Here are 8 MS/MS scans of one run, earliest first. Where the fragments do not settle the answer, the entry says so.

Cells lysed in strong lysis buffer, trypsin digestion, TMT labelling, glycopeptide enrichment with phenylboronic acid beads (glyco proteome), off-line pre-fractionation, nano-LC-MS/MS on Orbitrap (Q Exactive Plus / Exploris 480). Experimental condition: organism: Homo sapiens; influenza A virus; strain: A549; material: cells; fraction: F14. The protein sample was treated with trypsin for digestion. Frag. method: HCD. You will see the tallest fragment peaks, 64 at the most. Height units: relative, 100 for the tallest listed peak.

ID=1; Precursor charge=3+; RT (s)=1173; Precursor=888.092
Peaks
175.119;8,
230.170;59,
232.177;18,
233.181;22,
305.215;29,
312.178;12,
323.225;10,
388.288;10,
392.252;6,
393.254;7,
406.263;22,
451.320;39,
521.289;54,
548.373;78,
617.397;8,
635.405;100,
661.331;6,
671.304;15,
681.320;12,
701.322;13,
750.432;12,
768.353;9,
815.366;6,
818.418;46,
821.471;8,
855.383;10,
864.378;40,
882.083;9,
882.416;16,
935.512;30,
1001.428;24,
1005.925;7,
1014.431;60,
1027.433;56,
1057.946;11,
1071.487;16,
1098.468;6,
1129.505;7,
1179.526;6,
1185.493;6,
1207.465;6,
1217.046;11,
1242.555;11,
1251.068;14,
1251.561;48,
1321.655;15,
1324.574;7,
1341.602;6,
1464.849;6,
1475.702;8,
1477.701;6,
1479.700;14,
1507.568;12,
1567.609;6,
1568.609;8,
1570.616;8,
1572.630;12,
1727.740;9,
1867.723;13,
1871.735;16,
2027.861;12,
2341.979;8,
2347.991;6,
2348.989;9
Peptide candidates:
- [TMTpro]-TDC[Carbamidomethyl]SSGDASRPSSDNADSPK[TMTpro] (confident)
Labelled peaks:
| m/z | ion |
|---|---|
| 451.320 | y1 +K[TMTpro] |
| 548.373 | y2 +P |
| 635.405 | y3 +S |
| 750.432 | y4 +D |
| 821.471 | y5 +A |
| 935.512 | y6 +N |
| 1321.655 | y10 |
| 661.331 | y10^2 |
| 818.418 | y13^2 +ASR |
| 1071.487 | y18^2 |
| 406.263 | b1 +[TMTpro]-T |
| 521.289 | b2 +D |
| 681.320 | b3 +C[Carbamidomethyl] |
| 768.353 | b4 +S |
| 855.383 | b5 +S |
| 1027.433 | b7 +GD |
| 1098.468 | b8 +A |
| 1185.493 | b9 +S |
| 1341.602 | b10 +R |
| 671.304 | b10^2 |
| 1727.740 | b14 |
| 864.378 | b14^2 |
| 2027.861 | b17 +NAD |
| 1014.431 | b17^2 |
| 1057.946 | b18^2 +S |
| 617.397 | y3-H2O |
| 1324.574 | b10-NH3 |
| 1005.925 | b17-NH3^2 |
| 882.083 | precursor-H2O^3 |
| 882.416 | precursor-NH3^3 |
| 305.215 | cleaved tag |

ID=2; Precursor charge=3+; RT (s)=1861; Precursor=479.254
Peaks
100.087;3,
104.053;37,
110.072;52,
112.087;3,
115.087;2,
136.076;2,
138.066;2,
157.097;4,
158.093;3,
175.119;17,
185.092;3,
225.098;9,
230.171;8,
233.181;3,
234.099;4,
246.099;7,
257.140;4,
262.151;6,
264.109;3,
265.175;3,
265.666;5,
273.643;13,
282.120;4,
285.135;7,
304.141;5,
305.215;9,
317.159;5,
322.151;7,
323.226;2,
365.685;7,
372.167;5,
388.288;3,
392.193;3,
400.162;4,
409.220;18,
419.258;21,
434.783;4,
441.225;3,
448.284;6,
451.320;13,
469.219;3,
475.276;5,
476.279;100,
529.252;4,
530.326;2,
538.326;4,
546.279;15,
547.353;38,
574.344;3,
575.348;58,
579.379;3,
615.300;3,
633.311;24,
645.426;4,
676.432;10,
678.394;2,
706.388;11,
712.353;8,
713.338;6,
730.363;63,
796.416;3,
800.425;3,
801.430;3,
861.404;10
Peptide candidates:
- [TMTpro]-NGVMPSHFSR (confident)
Labelled peaks:
| m/z | ion |
|---|---|
| 175.119 | y1 +R |
| 262.151 | y2 +S |
| 409.220 | y3 +F |
| 546.279 | y4 +H |
| 273.643 | y4^2 |
| 633.311 | y5 +S |
| 317.159 | y5^2 |
| 730.363 | y6 +P |
| 365.685 | y6^2 |
| 861.404 | y7 +M |
| 419.258 | b1 +[TMTpro]-N |
| 476.279 | b2 +G |
| 575.348 | b3 +V |
| 706.388 | b4 +M |
| 158.093 | y1-NH3 |
| 392.193 | y3-NH3 |
| 529.252 | y4-NH3 |
| 615.300 | y5-H2O |
| 712.353 | y6-H2O |
| 713.338 | y6-NH3 |
| 448.284 | a2 |
| 547.353 | a3 |
| 678.394 | a4 |
| 157.097 | internal GV |
| 185.092 | internal PS |
| 225.098 | internal SH |
| 257.140 | internal HF-CO |
| 285.135 | internal HF |
| 304.141 | internal PSH-H2O |
| 322.151 | internal PSH |
| 372.167 | internal SHF |
| 469.219 | internal PSHF |
| 104.053 | imm(M) |
| 110.072 | imm(H) |
| 112.087 | imm(R-NH3) |
| 305.215 | cleaved tag |

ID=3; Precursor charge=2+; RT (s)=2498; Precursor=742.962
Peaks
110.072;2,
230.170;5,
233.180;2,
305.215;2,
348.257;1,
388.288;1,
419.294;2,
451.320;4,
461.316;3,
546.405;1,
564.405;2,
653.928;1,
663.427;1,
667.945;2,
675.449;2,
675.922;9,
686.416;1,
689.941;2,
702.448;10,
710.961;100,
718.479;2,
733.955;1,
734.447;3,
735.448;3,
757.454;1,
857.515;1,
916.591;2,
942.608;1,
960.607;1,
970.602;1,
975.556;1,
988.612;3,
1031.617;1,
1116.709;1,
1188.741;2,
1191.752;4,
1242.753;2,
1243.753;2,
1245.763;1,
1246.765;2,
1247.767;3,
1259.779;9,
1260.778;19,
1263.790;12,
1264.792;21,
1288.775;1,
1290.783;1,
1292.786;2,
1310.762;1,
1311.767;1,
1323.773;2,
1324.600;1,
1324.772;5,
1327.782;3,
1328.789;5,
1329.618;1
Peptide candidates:
- [TMTpro]-RLEAM[Oxidation]LK[TMTpro] (fairly confident)
Labelled peaks:
| m/z | ion |
|---|---|
| 451.320 | y1 +K[TMTpro] |
| 564.405 | y2 +L |
| 461.316 | b1 +[TMTpro]-R |
| 718.479 | y4-CH4SO |
| 960.607 | y6-CH4SO |
| 686.416 | b3-NH3 |
| 757.454 | b4-NH3 |
| 857.515 | b5-CH4SO |
| 970.602 | b6-CH4SO |
| 546.405 | a2 |
| 675.449 | a3 |
| 710.961 | precursor-CH4SO^2 |
| 733.955 | precursor-H2O^2 |
| 734.447 | precursor-NH3^2 |
| 305.215 | cleaved tag |

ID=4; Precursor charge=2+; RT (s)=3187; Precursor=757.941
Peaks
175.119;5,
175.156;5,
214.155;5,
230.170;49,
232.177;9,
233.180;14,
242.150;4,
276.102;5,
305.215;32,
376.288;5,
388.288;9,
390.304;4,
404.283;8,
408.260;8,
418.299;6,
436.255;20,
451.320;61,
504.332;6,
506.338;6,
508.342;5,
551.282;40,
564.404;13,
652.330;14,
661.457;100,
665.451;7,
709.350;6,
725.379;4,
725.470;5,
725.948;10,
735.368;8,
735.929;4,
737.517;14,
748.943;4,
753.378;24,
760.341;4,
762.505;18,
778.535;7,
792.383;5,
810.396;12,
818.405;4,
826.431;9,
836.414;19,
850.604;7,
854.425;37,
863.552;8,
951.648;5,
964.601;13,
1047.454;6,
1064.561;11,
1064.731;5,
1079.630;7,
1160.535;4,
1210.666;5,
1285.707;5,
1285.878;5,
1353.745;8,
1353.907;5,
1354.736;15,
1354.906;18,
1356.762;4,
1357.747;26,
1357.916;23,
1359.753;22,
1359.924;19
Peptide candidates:
- [TMTpro]-MDTTTPLK[TMTpro] (confident)
Labelled peaks:
| m/z | ion |
|---|---|
| 451.320 | y1 +K[TMTpro] |
| 564.404 | y2 +L |
| 661.457 | y3 +P |
| 762.505 | y4 +T |
| 863.552 | y5 +T |
| 964.601 | y6 +T |
| 1079.630 | y7 +D |
| 436.255 | b1 +[TMTpro]-M |
| 551.282 | b2 +D |
| 652.330 | b3 +T |
| 753.378 | b4 +T |
| 854.425 | b5 +T |
| 1064.561 | b7 +PL |
| 735.368 | b4-H2O |
| 836.414 | b5-H2O |
| 408.260 | a1 |
| 725.379 | a4 |
| 826.431 | a5 |
| 748.943 | precursor-H2O^2 |
| 305.215 | cleaved tag |

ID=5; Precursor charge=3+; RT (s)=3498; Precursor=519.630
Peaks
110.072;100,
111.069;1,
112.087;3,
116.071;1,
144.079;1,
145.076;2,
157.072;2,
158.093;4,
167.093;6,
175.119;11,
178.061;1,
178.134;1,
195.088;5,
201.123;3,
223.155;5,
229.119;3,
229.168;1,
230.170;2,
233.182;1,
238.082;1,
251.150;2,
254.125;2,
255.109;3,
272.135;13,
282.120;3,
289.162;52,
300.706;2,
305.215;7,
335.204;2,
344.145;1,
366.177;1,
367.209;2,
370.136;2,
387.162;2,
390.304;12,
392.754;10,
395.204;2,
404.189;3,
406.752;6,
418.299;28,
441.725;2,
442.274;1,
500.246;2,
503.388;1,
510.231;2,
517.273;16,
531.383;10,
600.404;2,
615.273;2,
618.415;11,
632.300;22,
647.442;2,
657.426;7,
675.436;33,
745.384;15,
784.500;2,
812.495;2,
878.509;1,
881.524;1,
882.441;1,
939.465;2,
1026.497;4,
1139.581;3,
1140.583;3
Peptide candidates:
- [TMTpro]-IISGHIDLDNR (confident)
Labelled peaks:
| m/z | ion |
|---|---|
| 175.119 | y1 +R |
| 289.162 | y2 +N |
| 404.189 | y3 +D |
| 517.273 | y4 +L |
| 632.300 | y5 +D |
| 745.384 | y6 +I |
| 882.441 | y7 +H |
| 441.725 | y7^2 |
| 939.465 | y8 +G |
| 1026.497 | y9 +S |
| 1139.581 | y10 +I |
| 418.299 | b1 +[TMTpro]-I |
| 531.383 | b2 +I |
| 618.415 | b3 +S |
| 675.436 | b4 +G |
| 812.495 | b5 +H |
| 406.752 | b5^2 |
| 158.093 | y1-NH3 |
| 272.135 | y2-NH3 |
| 387.162 | y3-NH3 |
| 500.246 | y4-NH3 |
| 615.273 | y5-NH3 |
| 600.404 | b3-H2O |
| 657.426 | b4-H2O |
| 390.304 | a1 |
| 503.388 | a2 |
| 647.442 | a4 |
| 784.500 | a5 |
| 167.093 | internal GH-CO |
| 195.088 | internal GH |
| 201.123 | internal IS |
| 223.155 | internal HI-CO |
| 229.119 | internal ID |
| 251.150 | internal HI |
| 282.120 | internal SGH |
| 344.145 | internal DLD |
| 366.177 | internal HID |
| 395.204 | internal ISGH |
| 110.072 | imm(H) |
| 112.087 | imm(R-NH3) |
| 305.215 | cleaved tag |
| 1140.583 | y10 13C |

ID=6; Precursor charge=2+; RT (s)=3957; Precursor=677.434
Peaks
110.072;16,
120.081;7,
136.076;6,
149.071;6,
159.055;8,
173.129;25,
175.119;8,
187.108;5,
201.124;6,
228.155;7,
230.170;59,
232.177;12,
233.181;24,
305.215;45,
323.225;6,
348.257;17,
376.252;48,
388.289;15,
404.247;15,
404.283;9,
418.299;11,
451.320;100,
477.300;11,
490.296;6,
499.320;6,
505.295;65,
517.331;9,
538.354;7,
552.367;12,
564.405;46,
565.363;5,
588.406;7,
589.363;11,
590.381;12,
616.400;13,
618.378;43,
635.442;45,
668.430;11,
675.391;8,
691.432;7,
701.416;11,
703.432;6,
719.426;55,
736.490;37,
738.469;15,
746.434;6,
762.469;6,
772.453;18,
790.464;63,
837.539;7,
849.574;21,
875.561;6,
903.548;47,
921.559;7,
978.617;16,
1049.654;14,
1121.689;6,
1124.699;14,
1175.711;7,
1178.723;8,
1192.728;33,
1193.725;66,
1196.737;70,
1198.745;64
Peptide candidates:
- [TMTpro]-AELTALK[TMTpro] (confident)
Labelled peaks:
| m/z | ion |
|---|---|
| 451.320 | y1 +K[TMTpro] |
| 564.405 | y2 +L |
| 635.442 | y3 +A |
| 736.490 | y4 +T |
| 849.574 | y5 +L |
| 978.617 | y6 +E |
| 376.252 | b1 +[TMTpro]-A |
| 505.295 | b2 +E |
| 618.378 | b3 +L |
| 719.426 | b4 +T |
| 790.464 | b5 +A |
| 903.548 | b6 +L |
| 701.416 | b4-H2O |
| 772.453 | b5-H2O |
| 348.257 | a1 |
| 477.300 | a2 |
| 590.381 | a3 |
| 691.432 | a4 |
| 762.469 | a5 |
| 668.430 | precursor-H2O^2 |
| 305.215 | cleaved tag |

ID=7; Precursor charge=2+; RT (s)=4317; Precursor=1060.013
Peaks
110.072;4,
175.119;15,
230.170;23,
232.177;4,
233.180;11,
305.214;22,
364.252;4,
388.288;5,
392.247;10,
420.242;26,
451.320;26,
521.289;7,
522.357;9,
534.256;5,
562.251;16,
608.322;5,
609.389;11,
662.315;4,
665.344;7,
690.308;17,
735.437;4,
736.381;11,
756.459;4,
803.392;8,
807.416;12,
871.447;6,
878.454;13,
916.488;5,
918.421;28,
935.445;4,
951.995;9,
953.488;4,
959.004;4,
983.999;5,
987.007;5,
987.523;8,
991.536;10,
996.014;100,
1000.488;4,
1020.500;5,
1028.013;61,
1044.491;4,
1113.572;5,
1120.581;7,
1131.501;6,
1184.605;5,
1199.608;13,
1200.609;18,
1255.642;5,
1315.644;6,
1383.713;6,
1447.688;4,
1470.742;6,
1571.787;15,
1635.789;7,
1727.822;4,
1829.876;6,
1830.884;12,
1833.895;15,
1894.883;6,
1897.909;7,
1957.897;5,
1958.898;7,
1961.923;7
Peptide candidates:
- [TMTpro]-DTSGAAALEM[Oxidation]M[Oxidation]SQAMIR (doubtful)
- [TMTpro]-DTSGAAALEM[Oxidation]MSQAM[Oxidation]IR (doubtful)
- [TMTpro]-DTSGAAALEMM[Oxidation]SQAM[Oxidation]IR (doubtful)
The site of the modification is ambiguous.
Labelled peaks (first sequence):
| m/z | ion |
|---|---|
| 175.119 | y1 +R |
| 420.242 | b1 +[TMTpro]-D |
| 521.289 | b2 +T |
| 608.322 | b3 +S |
| 665.344 | b4 +G |
| 736.381 | b5 +A |
| 807.416 | b6 +A |
| 878.454 | b7 +A |
| 991.536 | b8 +L |
| 1120.581 | b9 +E |
| 935.445 | y8-CH4SO |
| 1635.789 | y16-CH4SO |
| 392.247 | a1 |
| 1028.013 | precursor-CH4SO^2 |
| 305.214 | cleaved tag |

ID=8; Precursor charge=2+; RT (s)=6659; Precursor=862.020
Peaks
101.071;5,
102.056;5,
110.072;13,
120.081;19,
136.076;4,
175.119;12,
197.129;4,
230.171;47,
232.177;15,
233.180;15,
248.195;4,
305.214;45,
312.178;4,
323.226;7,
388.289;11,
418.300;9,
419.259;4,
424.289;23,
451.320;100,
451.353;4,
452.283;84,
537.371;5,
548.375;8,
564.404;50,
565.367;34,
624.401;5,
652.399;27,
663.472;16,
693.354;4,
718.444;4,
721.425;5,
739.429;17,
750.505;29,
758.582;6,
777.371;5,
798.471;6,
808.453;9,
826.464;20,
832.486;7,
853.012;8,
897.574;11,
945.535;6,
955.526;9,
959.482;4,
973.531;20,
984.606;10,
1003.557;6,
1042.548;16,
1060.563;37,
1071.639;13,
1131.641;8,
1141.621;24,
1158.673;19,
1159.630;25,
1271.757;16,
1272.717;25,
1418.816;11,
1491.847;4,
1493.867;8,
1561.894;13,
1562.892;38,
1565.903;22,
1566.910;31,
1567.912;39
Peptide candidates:
- [TMTpro]-FLSSSFSVLK[TMTpro] (confident)
Labelled peaks:
| m/z | ion |
|---|---|
| 451.320 | y1 +K[TMTpro] |
| 564.404 | y2 +L |
| 663.472 | y3 +V |
| 750.505 | y4 +S |
| 897.574 | y5 +F |
| 984.606 | y6 +S |
| 1071.639 | y7 +S |
| 1158.673 | y8 +S |
| 1271.757 | y9 +L |
| 452.283 | b1 +[TMTpro]-F |
| 565.367 | b2 +L |
| 652.399 | b3 +S |
| 739.429 | b4 +S |
| 826.464 | b5 +S |
| 973.531 | b6 +F |
| 1060.563 | b7 +S |
| 1159.630 | b8 +V |
| 1272.717 | b9 +L |
| 721.425 | b4-H2O |
| 808.453 | b5-H2O |
| 955.526 | b6-H2O |
| 1042.548 | b7-H2O |
| 1141.621 | b8-H2O |
| 424.289 | a1 |
| 537.371 | a2 |
| 624.401 | a3 |
| 798.471 | a5 |
| 945.535 | a6 |
| 1131.641 | a8 |
| 853.012 | precursor-H2O^2 |
| 120.081 | imm(F) |
| 305.214 | cleaved tag |